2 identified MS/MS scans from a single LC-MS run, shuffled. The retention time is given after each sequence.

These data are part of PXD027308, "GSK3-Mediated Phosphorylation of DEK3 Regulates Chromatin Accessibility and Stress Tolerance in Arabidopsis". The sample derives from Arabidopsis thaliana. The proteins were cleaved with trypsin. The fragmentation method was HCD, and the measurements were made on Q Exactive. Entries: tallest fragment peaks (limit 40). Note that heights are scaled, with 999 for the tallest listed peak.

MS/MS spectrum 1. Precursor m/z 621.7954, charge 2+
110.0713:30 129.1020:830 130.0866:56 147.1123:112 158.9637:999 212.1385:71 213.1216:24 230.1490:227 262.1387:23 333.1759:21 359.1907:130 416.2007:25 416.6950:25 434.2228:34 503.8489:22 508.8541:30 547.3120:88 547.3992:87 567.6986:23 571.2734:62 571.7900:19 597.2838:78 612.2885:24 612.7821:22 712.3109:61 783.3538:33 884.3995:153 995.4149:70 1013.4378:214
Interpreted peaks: 147.1123 (y1); 262.1387 (y2); 333.1759 (y3); 434.2228 (y4); 597.2838 (y5); 712.3109 (y6); 783.3538 (y7); 884.3995 (y8); 1013.4378 (y9); 571.2734 (y10++); 230.1490 (b2); 359.1907 (b3); 129.1020 (y1-H2O); 130.0866 (y1-NH3); 212.1385 (b2-H2O); 213.1216 (b2-NH3); 612.7821 (parent-H2O++)
First choice: TKETADYTADK [confident, 99%]
RT: 20.8 min

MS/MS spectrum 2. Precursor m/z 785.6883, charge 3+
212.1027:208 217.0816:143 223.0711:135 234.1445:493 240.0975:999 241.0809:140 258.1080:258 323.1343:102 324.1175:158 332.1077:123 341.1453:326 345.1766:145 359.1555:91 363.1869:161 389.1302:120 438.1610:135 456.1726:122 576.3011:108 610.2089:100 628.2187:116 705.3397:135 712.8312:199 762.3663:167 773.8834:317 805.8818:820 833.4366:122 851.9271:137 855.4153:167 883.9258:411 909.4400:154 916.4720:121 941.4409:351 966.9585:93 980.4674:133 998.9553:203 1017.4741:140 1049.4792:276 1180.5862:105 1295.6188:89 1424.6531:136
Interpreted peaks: 234.1445 (y2); 363.1869 (y3); 576.3011 (y5); 705.3397 (y6); 833.4366 (y7); 980.4674 (y8); 1180.5862 (y10); 1295.6188 (y11); 1424.6531 (y12); 712.8312 (y12++); 762.3663 (y13++); 805.8818 (y14++); 855.4153 (y15++); 883.9258 (y16++); 941.4409 (y17++); 998.9553 (y18++); 1049.4792 (y19++); 258.1080 (b2); 359.1555 (b3); 345.1766 (y3-H2O); 916.4720 (y8-CH4SO); 773.8834 (y14-CH4SO++); 851.9271 (y16-CH4SO++); 909.4400 (y17-CH4SO++); 966.9585 (y18-CH4SO++); 1017.4741 (y19-CH4SO++); 240.0975 (b2-H2O); 241.0809 (b2-NH3); 341.1453 (b3-H2O); 456.1726 (b4-H2O); 628.2187 (b6-H2O); 217.0816 (internal TD); 332.1077 (internal TDD); 389.1302 (internal TDDG)
First choice: EQTDDGVSVEDTVM(ox)KENVESK [confident, 99%]
RT: 78.9 min